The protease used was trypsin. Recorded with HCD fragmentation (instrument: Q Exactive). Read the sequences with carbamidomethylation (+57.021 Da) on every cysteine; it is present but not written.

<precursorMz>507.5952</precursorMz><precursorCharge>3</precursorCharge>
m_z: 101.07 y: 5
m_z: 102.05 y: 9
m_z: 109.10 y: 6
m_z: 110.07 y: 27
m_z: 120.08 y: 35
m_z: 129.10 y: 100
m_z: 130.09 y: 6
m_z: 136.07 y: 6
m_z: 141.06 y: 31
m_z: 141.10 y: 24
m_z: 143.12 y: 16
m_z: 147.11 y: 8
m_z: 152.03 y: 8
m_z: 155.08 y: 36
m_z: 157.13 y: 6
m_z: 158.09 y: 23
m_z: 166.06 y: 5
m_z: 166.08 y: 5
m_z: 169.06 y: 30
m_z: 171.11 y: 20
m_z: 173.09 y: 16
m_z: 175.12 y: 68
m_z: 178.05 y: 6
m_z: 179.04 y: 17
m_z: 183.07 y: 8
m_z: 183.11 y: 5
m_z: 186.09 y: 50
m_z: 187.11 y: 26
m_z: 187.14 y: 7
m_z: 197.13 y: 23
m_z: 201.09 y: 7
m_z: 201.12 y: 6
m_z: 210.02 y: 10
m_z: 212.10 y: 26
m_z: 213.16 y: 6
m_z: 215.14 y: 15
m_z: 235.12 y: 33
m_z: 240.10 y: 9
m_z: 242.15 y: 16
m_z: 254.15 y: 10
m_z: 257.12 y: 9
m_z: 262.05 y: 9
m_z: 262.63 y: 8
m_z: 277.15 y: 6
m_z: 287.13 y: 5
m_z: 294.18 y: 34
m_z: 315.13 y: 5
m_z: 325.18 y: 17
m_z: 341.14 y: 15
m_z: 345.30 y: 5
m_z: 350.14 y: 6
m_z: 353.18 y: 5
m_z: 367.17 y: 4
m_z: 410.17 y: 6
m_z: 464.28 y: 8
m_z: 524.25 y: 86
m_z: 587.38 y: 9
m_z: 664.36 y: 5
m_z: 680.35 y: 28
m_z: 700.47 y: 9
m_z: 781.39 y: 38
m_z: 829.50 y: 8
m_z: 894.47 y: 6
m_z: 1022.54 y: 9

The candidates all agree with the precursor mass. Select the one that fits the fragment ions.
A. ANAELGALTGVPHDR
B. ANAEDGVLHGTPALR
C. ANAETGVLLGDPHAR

A fits best. Matches among the b and y ions: 9 for A, 3 for B and 3 for C.

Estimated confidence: 0.99
Explained peaks: 175.12 y(1), 524.25 y(4), 262.63 y(4)++, 680.35 y(6), 781.39 y(7), 894.47 y(8), 1022.54 y(10), 186.09 b(2), 257.12 b(3), 410.17 y(3)-NH3, 169.06 b(2)-NH3, 240.10 b(3)-NH3, 158.09 a(2), 242.15 int(LGA), 254.15 int(GVP), 315.13 int(NAE), 350.14 int(PHD), 102.05 imm. E, 110.07 imm. H